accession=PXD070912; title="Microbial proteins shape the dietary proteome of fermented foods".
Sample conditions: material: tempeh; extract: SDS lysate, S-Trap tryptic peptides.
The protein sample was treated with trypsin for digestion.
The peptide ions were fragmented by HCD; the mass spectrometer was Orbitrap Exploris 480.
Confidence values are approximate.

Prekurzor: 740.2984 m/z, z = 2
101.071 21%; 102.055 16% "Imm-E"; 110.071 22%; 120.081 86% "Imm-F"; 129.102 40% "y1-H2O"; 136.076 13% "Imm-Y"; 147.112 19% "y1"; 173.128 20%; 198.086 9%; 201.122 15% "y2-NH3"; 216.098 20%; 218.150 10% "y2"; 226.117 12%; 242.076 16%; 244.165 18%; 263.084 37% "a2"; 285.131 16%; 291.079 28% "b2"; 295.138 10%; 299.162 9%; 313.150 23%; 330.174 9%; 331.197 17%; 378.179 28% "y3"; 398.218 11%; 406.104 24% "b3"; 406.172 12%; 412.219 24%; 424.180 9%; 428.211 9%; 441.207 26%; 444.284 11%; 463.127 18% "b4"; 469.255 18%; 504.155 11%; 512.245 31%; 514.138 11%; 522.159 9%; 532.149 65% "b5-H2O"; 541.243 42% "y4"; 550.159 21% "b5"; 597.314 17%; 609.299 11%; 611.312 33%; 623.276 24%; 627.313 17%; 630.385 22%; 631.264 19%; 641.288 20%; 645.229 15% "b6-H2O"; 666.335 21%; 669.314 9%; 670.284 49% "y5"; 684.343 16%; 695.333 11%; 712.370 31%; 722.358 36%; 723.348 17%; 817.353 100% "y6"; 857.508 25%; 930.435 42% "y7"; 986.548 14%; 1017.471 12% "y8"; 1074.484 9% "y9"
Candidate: C[+39.9949]FDGSLFEYC[+57.0215]AK
Assignment confidence: 75%
Close rivals: none close